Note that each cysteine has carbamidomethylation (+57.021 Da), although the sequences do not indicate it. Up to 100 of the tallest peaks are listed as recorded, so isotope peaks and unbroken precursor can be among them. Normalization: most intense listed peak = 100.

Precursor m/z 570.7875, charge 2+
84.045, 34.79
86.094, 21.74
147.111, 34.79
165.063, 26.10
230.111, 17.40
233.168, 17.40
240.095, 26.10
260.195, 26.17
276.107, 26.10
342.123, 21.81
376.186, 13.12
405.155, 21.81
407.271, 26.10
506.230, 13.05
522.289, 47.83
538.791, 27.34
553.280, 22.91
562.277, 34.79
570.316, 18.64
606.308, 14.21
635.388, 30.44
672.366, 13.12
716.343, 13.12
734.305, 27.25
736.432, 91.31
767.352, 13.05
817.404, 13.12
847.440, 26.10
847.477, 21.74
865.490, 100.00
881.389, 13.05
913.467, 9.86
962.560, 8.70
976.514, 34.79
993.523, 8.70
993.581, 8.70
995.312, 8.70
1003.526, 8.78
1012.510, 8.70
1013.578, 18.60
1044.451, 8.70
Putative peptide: M(ox)QETLDFIK
Conf.: 99%
PTMs: oxidation on M1
Molecular formula: C50H81N11O17S
Theoretical neutral mass: 1139.5533 Da
Mass error: +6.3 ppm
Bonds covered: 7 of 8
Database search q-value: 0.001
Neutral mass: 1139.560 Da
Fragment annotation: 84.045: imm. E-H2O | 86.094: imm. L/I | 147.111: y1 | 260.195: y2 | 376.186: int(LDF) | 407.271: y3 | 522.289: y4 | 562.277: prec-NH3 2+ | 635.388: y5 | 734.305: b6 | 736.432: y6 | 847.440: y7-H2O | 881.389: b7 | 976.514: y8-NH3 | 993.523: y8

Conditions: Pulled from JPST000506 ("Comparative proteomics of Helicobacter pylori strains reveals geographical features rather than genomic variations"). Conditions of this sample: organism: Helicobacter pylori. Protein cleavage by trypsin.